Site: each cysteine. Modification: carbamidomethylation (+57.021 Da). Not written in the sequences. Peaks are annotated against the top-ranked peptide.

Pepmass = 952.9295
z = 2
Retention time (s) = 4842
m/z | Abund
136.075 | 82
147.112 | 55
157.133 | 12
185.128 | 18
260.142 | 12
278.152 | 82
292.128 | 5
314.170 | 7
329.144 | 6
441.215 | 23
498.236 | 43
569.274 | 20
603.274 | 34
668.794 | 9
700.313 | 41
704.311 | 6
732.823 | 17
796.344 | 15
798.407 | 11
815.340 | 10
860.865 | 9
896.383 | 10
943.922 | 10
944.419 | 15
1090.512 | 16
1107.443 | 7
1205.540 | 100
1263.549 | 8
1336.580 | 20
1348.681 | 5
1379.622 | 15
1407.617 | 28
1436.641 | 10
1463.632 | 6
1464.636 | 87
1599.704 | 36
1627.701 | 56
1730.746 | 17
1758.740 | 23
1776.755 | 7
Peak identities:
  147.112 y1 +K
  278.152 y2 +M
  441.215 y3 +Y
  498.236 y4 +G
  569.274 y5 +A
  700.313 y6 +M
  815.340 y7 +D
  1107.443 y9 +YE
  1263.549 y10 +R
  1463.632 y12 +AE
  796.344 y13++ +Q
  860.865 y14++ +E
  896.383 y15++ +A
  185.128 b2 +LA
  314.170 b3 +E
  798.407 b7
  1090.512 b9 +YE
  1205.540 b10 +D
  603.274 b10++
  1336.580 b11 +M
  668.794 b11++
  1407.617 b12 +A
  704.311 b12++
  1464.636 b13 +G
  732.823 b13++
  1627.701 b14 +Y
  1758.740 b15 +M
  260.142 y2-H2O
  157.133 a2
  1379.622 a12
  1436.641 a13
  1599.704 a14
  1730.746 a15
  943.922 p-H2O++
  944.419 p-NH3++
  292.128 internal AGY
  329.144 internal AEQ
  136.075 immonium Y
Ranked matches:
- LAEQAERYEDMAGYMK | 99%
Formula: C81H125N21O28S2
Bond coverage: 13 of 15
Protein: 14-3-3 domain-containing protein (ywhaq, A0A671YPV9)
Position in protein: 13-28
Species: Sparus aurata
Neutral mass: 1903.844 Da
Order not fixed by the main ion series: A5-E6, Y8-E9

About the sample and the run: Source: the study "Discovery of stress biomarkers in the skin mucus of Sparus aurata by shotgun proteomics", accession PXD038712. The biological source of the sample is Sparus aurata. Recorded for this sample: material: skin mucus; treatment: hypoxia. For digestion, trypsin was used. The instrument in this experiment was Q Exactive.